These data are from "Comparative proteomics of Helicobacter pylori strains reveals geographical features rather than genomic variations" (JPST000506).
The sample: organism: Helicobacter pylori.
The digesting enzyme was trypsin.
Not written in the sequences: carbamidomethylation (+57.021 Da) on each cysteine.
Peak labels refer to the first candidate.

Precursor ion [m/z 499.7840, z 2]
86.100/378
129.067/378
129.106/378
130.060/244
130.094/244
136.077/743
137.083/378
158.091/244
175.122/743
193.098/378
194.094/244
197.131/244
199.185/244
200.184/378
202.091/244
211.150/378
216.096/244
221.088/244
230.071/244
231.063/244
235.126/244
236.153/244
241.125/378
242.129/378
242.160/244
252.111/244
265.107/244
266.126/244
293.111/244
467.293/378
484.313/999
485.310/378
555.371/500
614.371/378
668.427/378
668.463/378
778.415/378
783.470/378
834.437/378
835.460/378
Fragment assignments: 175.122: y1 +R; 484.313: y4 +PLV; 555.371: y5 +A; 668.463: y6 +L; 783.470: y7 +D; 216.096: b2 +TN; 158.091: y1-NH3; 467.293: y4-NH3; 86.100: imm. L/I; 485.310: y4 isotope
Candidate: TNDLAPLVR
Match confidence: very strong
PTMs: none | Elemental formula: C43H75N13O14 | Theoretical neutral mass: 997.5556 Da | Error: -2.2 ppm | Explained intensity: 33% | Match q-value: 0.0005